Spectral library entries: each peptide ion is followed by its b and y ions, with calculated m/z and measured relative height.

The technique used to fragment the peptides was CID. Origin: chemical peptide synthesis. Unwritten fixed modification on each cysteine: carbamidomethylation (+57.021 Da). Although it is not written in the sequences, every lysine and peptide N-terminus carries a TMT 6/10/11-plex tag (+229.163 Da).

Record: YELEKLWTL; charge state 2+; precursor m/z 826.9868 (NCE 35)
393.234	900 [b1]
522.276	2200 [b2]
561.334	5601 [b5 2+]
617.876	10000 [b6 2+]
635.360	900 [b3]
710.916	5498 [b7 2+]
761.440	3999 [b8 2+]
764.403	2000 [b4]
889.571	1600 [y5]
1018.613	1000 [y6]
1121.661	500 [b5]
1131.698	1500 [y7]
1234.745	600 [b6]
1260.740	1000 [y8]

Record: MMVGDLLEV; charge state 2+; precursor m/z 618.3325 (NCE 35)
247.129	4002 [y2]
591.320	4002 [b3]
876.452	8004 [b6]
989.536	10000 [b7]

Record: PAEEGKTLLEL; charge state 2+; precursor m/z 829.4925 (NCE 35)
398.260	400 [b2]
473.313	200 [y6 2+]
487.313	100 [y4]
527.303	900 [b3]
535.816	900 [b6 2+]
586.340	2000 [b7 2+]
588.360	100 [y5]
642.882	3401 [b8 2+]
656.345	900 [b4]
699.424	8599 [b9 2+]
713.367	200 [b5]
763.945	10000 [b10 2+]
945.618	200 [y6]
1002.640	1100 [y7]
1070.625	200 [b6]
1131.682	800 [y8]
1260.725	300 [y9]
1331.762	100 [y10]

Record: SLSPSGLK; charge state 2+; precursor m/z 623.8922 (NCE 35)
317.202	2800 [b1]
365.737	300 [y5 2+]
376.276	3899 [y1]
430.286	3899 [b2]
465.795	100 [y7 2+]
489.360	1801 [y2]
517.318	8101 [b3]
546.381	1700 [y3]
633.413	700 [y4]
701.403	900 [b5]
730.466	10000 [y5]
758.425	900 [b6]
817.498	5200 [y6]
871.509	2800 [b7]
930.582	2000 [y7]

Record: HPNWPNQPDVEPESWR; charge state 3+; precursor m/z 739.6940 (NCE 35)
289.140	300 [y4 2+]
337.666	200 [y5 2+]
361.198	300 [y2]
367.229	2200 [b1]
382.706	1000 [b4 2+]
431.232	500 [b5 2+]
448.230	500 [y3]
451.722	200 [y7 2+]
464.282	100 [b2]
488.254	1200 [b6 2+]
509.235	100 [y8 2+]
552.283	10000 [b7 2+]
557.762	4399 [y9 2+]
577.273	400 [y4]
578.325	2100 [b3]
600.809	400 [b8 2+]
621.791	300 [y10 2+]
658.323	1801 [b9 2+]
674.326	5400 [y5]
678.813	300 [y11 2+]
707.857	3701 [b10 2+]
727.339	4199 [y12 2+]
764.404	8101 [b4]
772.378	3601 [b11 2+]
803.368	2700 [y6]
820.379	1500 [y13 2+]
861.457	200 [b5]
877.400	200 [y14 2+]
885.426	500 [b13 2+]
902.437	1500 [y7]
925.926	1400 [y15 2+]
928.942	400 [b14 2+]
975.500	1000 [b6]
1017.464	800 [y8]
1021.982	400 [b15 2+]
1103.558	3000 [b7]
1114.516	8701 [y9]
1242.575	300 [y10]
1356.618	300 [y11]
1453.671	300 [y12]

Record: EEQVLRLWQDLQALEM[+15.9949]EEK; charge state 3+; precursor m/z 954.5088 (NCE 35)
376.276	1538 [y1]
505.318	1538 [y2]
634.361	1538 [y3]
706.398	769 [b9 2+]
715.382	769 [b4]
763.912	10000 [b10 2+]
781.396	1538 [y4]
820.454	2307 [b11 2+]
828.466	769 [b5]
884.483	6152 [b12 2+]
910.439	1538 [y5]
920.002	5386 [b13 2+]
976.544	4614 [b14 2+]
1023.523	769 [y6]
1041.065	5386 [b15 2+]
1094.560	769 [y7]
1114.583	1538 [b16 2+]
1179.104	2307 [b17 2+]
1187.635	769 [y17 2+]
1243.625	769 [b18 2+]
1335.703	2307 [y9]